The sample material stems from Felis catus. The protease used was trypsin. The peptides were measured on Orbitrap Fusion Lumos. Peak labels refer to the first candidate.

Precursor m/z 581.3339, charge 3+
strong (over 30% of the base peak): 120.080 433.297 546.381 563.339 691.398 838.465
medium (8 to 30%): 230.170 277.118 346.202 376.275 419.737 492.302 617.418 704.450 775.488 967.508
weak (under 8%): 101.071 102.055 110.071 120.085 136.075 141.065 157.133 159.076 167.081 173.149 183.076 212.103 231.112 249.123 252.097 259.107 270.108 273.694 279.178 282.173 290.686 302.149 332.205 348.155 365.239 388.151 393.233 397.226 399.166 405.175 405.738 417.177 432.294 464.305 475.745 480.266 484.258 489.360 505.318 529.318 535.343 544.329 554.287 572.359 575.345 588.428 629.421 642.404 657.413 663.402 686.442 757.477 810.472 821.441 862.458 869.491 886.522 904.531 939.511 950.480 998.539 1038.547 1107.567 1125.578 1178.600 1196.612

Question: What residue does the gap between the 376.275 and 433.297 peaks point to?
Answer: That is a gap of 57.022, so it matches glycine (G) (residue mass 57.021).

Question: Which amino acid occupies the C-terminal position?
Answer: The residue is lysine (K).

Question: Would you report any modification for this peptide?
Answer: Yes. Modification entry: a TMT 6/10/11-plex tag on the N-terminus and a TMT 6/10/11-plex tag on K12.

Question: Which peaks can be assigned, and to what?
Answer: [(376.275, "y1 +K[TMT6plex]"), (433.297, "y2 +G"), (546.381, "y3 +L"), (273.694, "y3++"), (617.418, "y4 +A"), (704.450, "y5 +S"), (775.488, "y6 +A"), (904.531, "y7 +E"), (393.233, "b1 +[TMT6plex]-Y"), (492.302, "b2 +V"), (563.339, "b3 +A"), (691.398, "b4 +Q"), (838.465, "b5 +F"), (967.508, "b6 +E"), (1038.547, "b7 +A"), (1125.578, "b8 +S"), (1196.612, "b9 +A"), (686.442, "y5-H2O"), (757.477, "y6-H2O"), (886.522, "y7-H2O"), (821.441, "b5-NH3"), (950.480, "b6-NH3"), (1107.567, "b8-H2O"), (1178.600, "b9-H2O"), (365.239, "a1"), (464.305, "a2"), (535.343, "a3"), (663.402, "a4"), (810.472, "a5"), (939.511, "a6"), (141.065, "internal AS-H2O"), (159.076, "internal AS"), (249.123, "internal FE-CO"), (259.107, "internal FE-H2O"), (277.118, "internal FE"), (348.155, "internal FEA"), (405.175, "internal QFE"), (101.071, "imm. Q"), (102.055, "imm. E"), (120.080, "imm. F"), (136.075, "imm. Y"), (230.170, "tag ion")]

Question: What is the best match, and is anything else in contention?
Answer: [TMT6plex]-YVAQFEASALGK[TMT6plex]
Match confidence: secure